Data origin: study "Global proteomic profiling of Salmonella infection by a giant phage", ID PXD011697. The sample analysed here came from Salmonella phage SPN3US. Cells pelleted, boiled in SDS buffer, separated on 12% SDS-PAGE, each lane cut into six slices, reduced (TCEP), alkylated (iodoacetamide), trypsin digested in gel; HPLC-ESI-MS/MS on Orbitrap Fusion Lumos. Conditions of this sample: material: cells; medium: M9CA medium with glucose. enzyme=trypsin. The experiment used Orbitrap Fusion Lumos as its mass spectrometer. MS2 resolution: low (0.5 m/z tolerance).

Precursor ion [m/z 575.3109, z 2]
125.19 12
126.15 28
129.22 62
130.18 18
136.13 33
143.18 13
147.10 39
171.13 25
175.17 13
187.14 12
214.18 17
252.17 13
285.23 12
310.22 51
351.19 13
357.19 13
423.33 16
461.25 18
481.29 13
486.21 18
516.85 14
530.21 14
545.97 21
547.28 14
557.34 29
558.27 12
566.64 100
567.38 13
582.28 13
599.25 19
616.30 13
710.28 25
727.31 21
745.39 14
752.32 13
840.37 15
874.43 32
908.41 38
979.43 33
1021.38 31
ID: [+42.0106]-KADEIQIYK (probable, 85%)
Modified residues: acetylation on the N-terminus
Calculated monoisotopic mass: 1148.6077 Da
Share of listed intensity explained: 60%
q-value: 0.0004
Precursor neutral mass: 1148.607 Da
Peak annotations:
125.19 12 n/a
126.15 28 n/a
129.22 62 y1-H2O
130.18 18 n/a
136.13 33 immonium Y
143.18 13 a1
147.10 39 y1
171.13 25 b1
175.17 13 n/a
187.14 12 n/a
214.18 17 a2
252.17 13 n/a
285.23 12 n/a
310.22 51 y2
351.19 13 n/a
357.19 13 b3
423.33 16 y3
461.25 18 n/a
481.29 13 n/a
486.21 18 b4
516.85 14 n/a
530.21 14 n/a
545.97 21 n/a
547.28 14 n/a
557.34 29 n/a
558.27 12 n/a
566.64 100 precursor-H2O++
567.38 13 n/a
582.28 13 b5-NH3
599.25 19 b5
616.30 13 n/a
710.28 25 b6-NH3
727.31 21 b6
745.39 14 n/a
752.32 13 n/a
840.37 15 b7
874.43 32 n/a
908.41 38 y7
979.43 33 y8
1021.38 31 n/a